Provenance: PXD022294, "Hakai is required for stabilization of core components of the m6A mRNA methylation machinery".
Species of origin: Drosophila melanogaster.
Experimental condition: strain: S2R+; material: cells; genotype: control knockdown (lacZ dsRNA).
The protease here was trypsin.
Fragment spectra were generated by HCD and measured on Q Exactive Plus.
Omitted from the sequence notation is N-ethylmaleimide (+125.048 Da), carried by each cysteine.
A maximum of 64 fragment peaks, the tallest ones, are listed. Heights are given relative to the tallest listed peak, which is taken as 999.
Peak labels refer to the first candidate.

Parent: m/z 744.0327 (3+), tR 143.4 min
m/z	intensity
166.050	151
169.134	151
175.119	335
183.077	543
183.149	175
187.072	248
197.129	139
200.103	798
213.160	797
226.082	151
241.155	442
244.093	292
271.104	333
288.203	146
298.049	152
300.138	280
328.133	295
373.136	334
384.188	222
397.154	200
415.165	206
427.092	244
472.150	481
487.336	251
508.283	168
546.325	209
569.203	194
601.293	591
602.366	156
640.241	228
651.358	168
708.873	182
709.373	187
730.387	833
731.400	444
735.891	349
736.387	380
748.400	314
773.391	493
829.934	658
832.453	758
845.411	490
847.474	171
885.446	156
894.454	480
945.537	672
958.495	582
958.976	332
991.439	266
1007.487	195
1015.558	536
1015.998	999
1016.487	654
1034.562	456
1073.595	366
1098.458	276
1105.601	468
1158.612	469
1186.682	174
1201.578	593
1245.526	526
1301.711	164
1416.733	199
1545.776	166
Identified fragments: y1 at 175.12 | b2-NH3 at 183.08 | b2 at 200.10 | y2 at 288.20 | NEE internal at 373.14 | y4 at 487.34 | y5 at 602.37 | y11++ at 651.36 | y12++ at 708.87 | y12++ M+1 at 709.37 | y6 at 731.40 | y13++ at 773.39 | y14++ at 829.93 | y7 at 832.45 | y15-H2O++ at 885.45 | y15++ at 894.45 | y8 at 945.54 | y16++ at 958.98 | y17-NH3++ at 1007.49 | y17++ at 1016.00 | y9 at 1073.60 | y10 at 1186.68 | y11 at 1301.71 | y12 at 1416.73 | y13 at 1545.78
Rank 1: AQNEELEDDLQLTEDAKLR - 99%
Chemical formula: C92H152N26O38
Mass error: +0.1 ppm
Intensity explained: 41%
Source protein: Myosin heavy chain, non-muscle (zip, Q99323)
Location: 1630-1648
Order taken from the database: A1-Q2, A16-K17